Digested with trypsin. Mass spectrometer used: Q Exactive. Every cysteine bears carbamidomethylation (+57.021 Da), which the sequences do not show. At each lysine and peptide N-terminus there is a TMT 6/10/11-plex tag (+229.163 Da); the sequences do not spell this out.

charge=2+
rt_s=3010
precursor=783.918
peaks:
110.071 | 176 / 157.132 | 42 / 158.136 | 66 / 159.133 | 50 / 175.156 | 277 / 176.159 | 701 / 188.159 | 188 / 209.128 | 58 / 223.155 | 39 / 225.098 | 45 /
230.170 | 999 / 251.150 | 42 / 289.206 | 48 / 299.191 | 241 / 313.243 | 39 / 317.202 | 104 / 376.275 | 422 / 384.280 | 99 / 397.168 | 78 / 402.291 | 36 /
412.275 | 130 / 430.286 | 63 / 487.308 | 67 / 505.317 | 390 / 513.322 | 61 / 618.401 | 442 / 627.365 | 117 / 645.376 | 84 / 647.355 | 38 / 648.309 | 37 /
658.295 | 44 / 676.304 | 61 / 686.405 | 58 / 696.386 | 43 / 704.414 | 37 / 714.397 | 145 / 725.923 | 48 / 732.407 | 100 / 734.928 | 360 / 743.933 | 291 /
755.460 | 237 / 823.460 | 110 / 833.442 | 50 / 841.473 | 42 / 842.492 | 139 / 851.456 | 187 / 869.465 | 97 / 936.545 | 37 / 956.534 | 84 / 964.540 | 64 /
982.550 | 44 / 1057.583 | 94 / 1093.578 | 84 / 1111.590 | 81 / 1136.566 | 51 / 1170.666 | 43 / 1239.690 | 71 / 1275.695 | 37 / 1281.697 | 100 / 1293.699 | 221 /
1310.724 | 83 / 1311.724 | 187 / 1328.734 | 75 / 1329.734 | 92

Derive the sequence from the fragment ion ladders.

Precursor neutral mass is 1565.821 Da (m/z 783.918, charge state 2+).

y ladder as read from the C-terminus, with water plus a proton (19.018) as the base:
y1 376.275: +357.257 = K(+229.16)
y2 505.317: +129.042 = E
y3 618.401: +113.084 = L/I
y4 755.460: +137.059 = H
y5 842.492: +87.032 = S
y6 956.534: +114.042 = N
y7 1057.583: +101.049 = T
y8 1170.666: +113.083 = L/I
End of the y ladder to MH+: 396.16 = S(+79.97) with the terminal +229.16

Answer: the peptide is S(+79.97)LTNSHLEK, with calculated mass 1565.822 Da. The ladders do not distinguish L from I.

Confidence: high, 99%
Peak identities: 110.071 is imm. H, 230.170 is whole tag, 376.275 is y_1, 397.168 is b_1, 412.275 is b_2-98, 487.308 is y_2-18, 505.317 is y_2, 513.322 is b_3-98, 618.401 is y_3, 627.365 is b_4-98, 714.397 is b_5-98, 734.928 is p-98^2+, 755.460 is y_4, 842.492 is y_5, 851.456 is b_6-98, 956.534 is y_6, 964.540 is b_7-98, 1057.583 is y_7, 1093.578 is b_8-98, 1170.666 is y_8